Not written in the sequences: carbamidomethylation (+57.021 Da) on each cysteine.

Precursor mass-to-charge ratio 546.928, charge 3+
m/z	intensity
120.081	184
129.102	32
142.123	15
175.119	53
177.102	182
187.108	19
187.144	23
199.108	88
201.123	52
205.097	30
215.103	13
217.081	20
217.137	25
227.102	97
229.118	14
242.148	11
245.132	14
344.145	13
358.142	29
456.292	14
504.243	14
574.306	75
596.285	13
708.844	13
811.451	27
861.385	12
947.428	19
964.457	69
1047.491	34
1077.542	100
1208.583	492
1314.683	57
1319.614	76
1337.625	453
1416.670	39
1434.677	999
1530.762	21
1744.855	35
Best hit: GFPEMLFQDRNER
Conf.: very strong
Mods: none | Calculated mass: 1637.7620 Da | Intensity explained: 88% | Backbone bonds with an ion: 7 of 12 | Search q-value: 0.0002 | Taxon: Nematostella vectensis | Residues whose order the peaks leave open: G1-F2, F7-D9, R10-E12
Peak labels:
y_1 175.119
y_4 574.306
y_7 964.457
y_8 1077.542
y_9 1208.583
y_10 1337.625
y_11 1434.677
b_2 205.097
y_7-NH3 947.428
y_9-NH3²⁺ 596.285
y_10-H2O 1319.614
y_11-H2O 1416.670
y_11-H2O²⁺ 708.844
a_2 177.102
int. PE-CO 199.108
int. ML-CO 217.137
int. PE 227.102
int. ML 245.132
int. PEM 358.142
int. LFQD 504.243
immonium F 120.081

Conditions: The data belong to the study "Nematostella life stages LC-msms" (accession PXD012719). Biological source: Nematostella vectensis. Protease used: trypsin. What were the spectra measured on? Q Exactive. Note that fragments of known charge are reported as if singly charged.